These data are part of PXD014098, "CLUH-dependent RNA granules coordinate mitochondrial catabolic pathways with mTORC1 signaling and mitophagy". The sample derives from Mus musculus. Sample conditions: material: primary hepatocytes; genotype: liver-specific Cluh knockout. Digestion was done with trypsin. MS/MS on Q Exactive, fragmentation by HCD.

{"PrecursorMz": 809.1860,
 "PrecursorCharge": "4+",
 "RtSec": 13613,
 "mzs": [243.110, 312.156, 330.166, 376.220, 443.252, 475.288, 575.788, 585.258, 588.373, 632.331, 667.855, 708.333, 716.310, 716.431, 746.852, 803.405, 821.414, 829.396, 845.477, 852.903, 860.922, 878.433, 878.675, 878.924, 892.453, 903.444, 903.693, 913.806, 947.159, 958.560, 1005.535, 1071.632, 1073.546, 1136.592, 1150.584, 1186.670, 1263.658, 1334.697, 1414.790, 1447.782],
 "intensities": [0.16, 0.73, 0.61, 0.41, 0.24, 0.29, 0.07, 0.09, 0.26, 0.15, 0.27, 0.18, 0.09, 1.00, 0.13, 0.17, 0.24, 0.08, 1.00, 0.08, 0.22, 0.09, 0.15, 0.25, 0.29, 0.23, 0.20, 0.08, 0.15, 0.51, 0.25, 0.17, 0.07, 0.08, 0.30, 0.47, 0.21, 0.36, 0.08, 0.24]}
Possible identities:
* DTLLPVSHSEALALMNQNLDLLEGAIVSAAK: very likely, 90%
Formula: C141H237N37O47S | Theoretical neutral mass: 3232.7013 Da | Matched intensity: 68% | Backbone bonds with an ion: 13 of 30 | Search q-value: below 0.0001 | Protein match: Pantetheinase (Vnn1, Q9Z0K8) | Residues: 41-71 | Protein's organism: Mus musculus | Neutral mass: 3232.715 Da | Stretches of unproven order: D1-L3, P5-A11, M15-L19, D20-L21, G24-A25, S28-K31
Ion assignments: internal NQ at 243.11, b3-H2O+ at 312.16, b3+ at 330.17, y4+ at 376.22, b4+ at 443.25, y5+ at 475.29, b11++ at 575.79, y6+ at 588.37, b12++ at 632.33, b13++ at 667.86, y8+ at 716.43, y9+ at 845.48, y10+ at 958.56, b11+ at 1150.58, y12+ at 1186.67, b12+ at 1263.66, b13+ at 1334.70, b14+ at 1447.78